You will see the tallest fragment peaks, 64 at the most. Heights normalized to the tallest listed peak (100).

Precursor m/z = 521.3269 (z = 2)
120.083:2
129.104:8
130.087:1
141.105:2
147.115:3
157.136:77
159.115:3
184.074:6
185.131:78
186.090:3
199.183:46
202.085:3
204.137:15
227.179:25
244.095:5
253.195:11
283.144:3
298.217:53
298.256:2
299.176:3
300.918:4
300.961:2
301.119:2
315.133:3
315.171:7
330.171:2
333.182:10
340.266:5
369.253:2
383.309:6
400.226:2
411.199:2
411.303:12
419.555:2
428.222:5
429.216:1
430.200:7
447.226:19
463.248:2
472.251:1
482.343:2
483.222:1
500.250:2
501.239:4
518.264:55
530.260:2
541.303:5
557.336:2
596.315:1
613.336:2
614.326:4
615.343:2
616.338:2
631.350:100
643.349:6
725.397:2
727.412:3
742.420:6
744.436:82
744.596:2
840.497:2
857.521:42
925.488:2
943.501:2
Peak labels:
ion	m/z
y1-H2O+	129.104
y1-NH3+	130.087
y1+	147.115
a2+	157.136
b2+	185.131
internal AN	186.090
internal LI-CO	199.183
y2+	204.137
internal LI	227.179
internal NE	244.095
b3+	298.217
internal LAN	299.176
internal NEG	301.119
internal ANE	315.133
y3-H2O+	315.171
y3+	333.182
internal LII	340.266
a4+	383.309
b4+	411.303
internal LANE	428.222
y4-H2O+	429.216
y4-NH3+	430.200
y4+	447.226
y5-H2O+	500.250
y5-NH3+	501.239
y5+	518.264
y6-H2O+	613.336
y6-NH3+	614.326
y6+	631.350
y7-NH3+	727.412
y7+	744.436
y8-NH3+	840.497
y8+	857.521
Assignment: ALIILANEGK, 0.99
PTMs: none
Molecular formula: C47H84N12O14
Mass error: +15.6 ppm
Matched intensity: 89%
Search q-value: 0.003
Measured neutral mass: 1040.639 Da
Residues whose order the peaks leave open: A1-L2

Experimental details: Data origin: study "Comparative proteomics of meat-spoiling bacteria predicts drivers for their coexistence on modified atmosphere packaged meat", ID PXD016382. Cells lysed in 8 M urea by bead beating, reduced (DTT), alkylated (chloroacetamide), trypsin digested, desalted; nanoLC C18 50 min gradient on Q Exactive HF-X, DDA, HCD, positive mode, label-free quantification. The sample: material: bacterial cells; medium: meat simulation medium; time: exponential growth phase. enzyme=trypsin. Fragment spectra were generated by HCD and measured on Q Exactive HF-X.